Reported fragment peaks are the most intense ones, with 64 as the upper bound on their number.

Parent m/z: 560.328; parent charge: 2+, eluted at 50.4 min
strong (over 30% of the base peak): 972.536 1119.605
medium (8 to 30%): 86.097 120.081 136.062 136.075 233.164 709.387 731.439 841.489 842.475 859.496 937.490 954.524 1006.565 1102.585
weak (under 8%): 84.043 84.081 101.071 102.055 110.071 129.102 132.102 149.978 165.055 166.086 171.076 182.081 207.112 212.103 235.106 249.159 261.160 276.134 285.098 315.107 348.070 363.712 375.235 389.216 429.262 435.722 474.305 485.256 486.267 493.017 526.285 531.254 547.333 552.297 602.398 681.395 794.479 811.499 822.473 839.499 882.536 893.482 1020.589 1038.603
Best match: IFQEKVRSI
Reliability: confident
Modifications: none | Formula: C51H86N14O14 | Theoretical neutral mass: 1118.6448 Da | Share of listed intensity explained: 30% | Backbone bonds with an ion: 7 of 8 | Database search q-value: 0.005
Peak assignments: 132.102 y1, 375.235 y3, 474.305 y4, 602.398 y5, 731.439 y6, 859.496 y7, 1006.565 y8, 261.160 b2, 389.216 b3, 841.489 y7-H2O, 842.475 y7-NH3, 486.267 b8-NH3++, 233.164 a2, 84.081 imm(K-NH3), 86.097 imm(L/I), 101.071 imm(Q), 102.055 imm(E), 120.081 imm(F)

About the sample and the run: Sample origin: Homo sapiens. Sample conditions: extract: MHC class I immunoprecipitated peptides. The peptides were measured without protease digestion. Analysis was carried out on orbitrap.